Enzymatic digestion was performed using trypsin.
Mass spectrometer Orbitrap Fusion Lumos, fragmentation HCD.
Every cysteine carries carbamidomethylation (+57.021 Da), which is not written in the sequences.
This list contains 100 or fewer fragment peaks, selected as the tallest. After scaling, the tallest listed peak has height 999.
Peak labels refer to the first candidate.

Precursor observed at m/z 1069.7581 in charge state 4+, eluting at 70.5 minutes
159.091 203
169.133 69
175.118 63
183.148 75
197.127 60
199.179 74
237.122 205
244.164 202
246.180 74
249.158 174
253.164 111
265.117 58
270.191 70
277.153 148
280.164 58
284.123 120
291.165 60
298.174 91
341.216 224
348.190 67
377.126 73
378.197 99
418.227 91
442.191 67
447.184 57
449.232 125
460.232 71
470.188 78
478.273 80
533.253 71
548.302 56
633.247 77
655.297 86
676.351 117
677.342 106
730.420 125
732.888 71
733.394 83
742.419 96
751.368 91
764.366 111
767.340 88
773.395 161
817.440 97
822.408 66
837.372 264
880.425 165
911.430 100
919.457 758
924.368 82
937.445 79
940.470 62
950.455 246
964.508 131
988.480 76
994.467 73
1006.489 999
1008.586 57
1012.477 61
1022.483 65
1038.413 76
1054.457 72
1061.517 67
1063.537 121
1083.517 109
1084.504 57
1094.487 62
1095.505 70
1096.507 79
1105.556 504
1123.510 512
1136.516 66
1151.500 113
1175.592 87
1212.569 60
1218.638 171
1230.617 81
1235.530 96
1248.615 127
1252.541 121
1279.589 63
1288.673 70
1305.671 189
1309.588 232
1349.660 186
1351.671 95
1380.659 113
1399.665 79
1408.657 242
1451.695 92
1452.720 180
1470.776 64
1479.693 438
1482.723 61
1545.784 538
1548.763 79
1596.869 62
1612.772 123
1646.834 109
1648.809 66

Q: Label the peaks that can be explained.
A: 291.165 (y3+), 378.197 (y4+), 449.232 (y5+), 548.302 (y6+), 677.342 (y7+), 837.372 (y8+), 950.455 (y9+), 1063.537 (y10+), 1248.615 (y12+), 1349.660 (y13+), 1545.784 (y15+), 773.395 (y15++), 1646.834 (y16+), 767.340 (b6+), 880.425 (b7+), 937.445 (b8+), 994.467 (b9+), 1123.510 (b10+), 1309.588 (b11+), 655.297 (b11++), 1408.657 (b12+), 1479.693 (b13+), 1230.617 (y12-H2O+), 1380.659 (a12+), 1451.695 (a13+), 280.164 (internal TPV-H2O), 284.123 (internal PAD), 298.174 (internal TPV), 470.188 (internal PADGE), 633.247 (internal PADGEY), 159.091 (W immonium)

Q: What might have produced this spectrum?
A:
* ARYDNFIGGEWVAPADGEYYQNLTPVTGQLLCEVASSGK - 99%

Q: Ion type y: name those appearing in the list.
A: y3, y4, y5, y6, y7, y8, y9, y10, y12, y13, y15 and y16.

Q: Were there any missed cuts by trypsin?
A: 1 (after R2).

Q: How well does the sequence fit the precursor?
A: The error is -4.3 ppm relative to the theoretical m/z of 1069.7627.